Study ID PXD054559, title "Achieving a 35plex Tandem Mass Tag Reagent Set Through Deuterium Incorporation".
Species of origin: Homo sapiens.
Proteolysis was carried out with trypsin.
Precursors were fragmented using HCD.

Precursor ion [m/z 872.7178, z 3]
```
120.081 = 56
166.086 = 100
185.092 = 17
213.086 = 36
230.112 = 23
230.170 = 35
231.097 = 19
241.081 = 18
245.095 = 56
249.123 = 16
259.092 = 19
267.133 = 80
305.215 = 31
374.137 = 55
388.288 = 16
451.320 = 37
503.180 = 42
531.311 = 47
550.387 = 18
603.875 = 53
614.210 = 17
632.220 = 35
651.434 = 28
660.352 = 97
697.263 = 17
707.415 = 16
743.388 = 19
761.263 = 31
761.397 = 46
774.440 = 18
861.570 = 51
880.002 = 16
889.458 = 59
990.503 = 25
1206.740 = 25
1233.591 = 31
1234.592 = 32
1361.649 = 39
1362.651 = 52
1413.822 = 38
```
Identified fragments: 166.086 [y1 +F], 267.133 [y2 +T], 531.311 [b2 +(tmtpro)-PE], 660.352 [b3 +E], 761.397 [b4 +T], 889.458 [b5 +Q], 990.503 [b6 +T], 1233.591 [b8 +QD], 1361.649 [b9 +Q], 249.123 [y2-H2O], 743.388 [b4-H2O], 213.086 [int(ET-H2O)], 230.112 [int(TQ)], 231.097 [int(ET)], 241.081 [int(EE-H2O)], 245.095 [int(PM(ox))], 259.092 [int(EE)], 374.137 [int(PM(ox)E)], 503.180 [int(PM(ox)EE)], 632.220 [int(PM(ox)EEE)], 761.263 [int(PM(ox)EEEE)], 120.081 [F immonium], 305.215 [cleaved tag], 1234.592 [b8 iso1], 1362.651 [b9 iso1]
Leading candidate: (tmtpro)-PEETQTQDQPM(ox)EEEEVETF (98%)
Modified residues: a TMTpro tag on the N-terminus and oxidation on M11
Elemental formula: C103[13C]7H167N23[15N]2O46S
Theoretical neutral mass: 2615.1393 Da
Mass error: -3.0 ppm
Intensity explained: 73%
Bonds covered: 9 of 18
Cleavage: one end was not made by the enzyme
Order taken from the database: P1-E2, Q7-D8, P10-E17